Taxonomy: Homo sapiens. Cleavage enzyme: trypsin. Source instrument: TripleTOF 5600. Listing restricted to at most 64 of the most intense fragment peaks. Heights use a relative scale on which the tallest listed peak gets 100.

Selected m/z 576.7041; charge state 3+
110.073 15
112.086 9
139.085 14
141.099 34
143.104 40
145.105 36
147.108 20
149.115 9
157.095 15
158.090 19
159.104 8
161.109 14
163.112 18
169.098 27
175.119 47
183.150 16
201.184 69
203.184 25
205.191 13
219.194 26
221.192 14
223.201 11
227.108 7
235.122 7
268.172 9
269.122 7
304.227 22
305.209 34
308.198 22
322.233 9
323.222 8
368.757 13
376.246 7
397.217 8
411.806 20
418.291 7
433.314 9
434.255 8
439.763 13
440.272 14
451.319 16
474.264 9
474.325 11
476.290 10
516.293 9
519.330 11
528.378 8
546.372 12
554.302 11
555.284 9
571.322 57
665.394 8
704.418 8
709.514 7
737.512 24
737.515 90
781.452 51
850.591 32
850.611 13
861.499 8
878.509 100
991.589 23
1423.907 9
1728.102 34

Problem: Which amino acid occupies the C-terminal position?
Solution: Arginine, symbol R.

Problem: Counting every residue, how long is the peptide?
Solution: Number of residues: 10.

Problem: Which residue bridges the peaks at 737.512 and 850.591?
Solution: gap=113.079; residue=leucine or isoleucine (L/I); residue mass=113.084

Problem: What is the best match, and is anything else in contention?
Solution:
1. [iTRAQ8plex]-K[iTRAQ8plex]LPPLPAVER 0.99

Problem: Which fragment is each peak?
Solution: y8 (878.509), y5 (571.322), y7 (781.452), y1 (175.119), cleaved tag (305.209), prec (1728.102), b2 (850.591), b1 (737.512), y9 (991.589), internal LPP (308.198), y1-NH3 (158.090), y8^2 (439.763), b3^2 (474.325), R-NH3 immonium (112.086), y4 (474.264), a1 (709.514)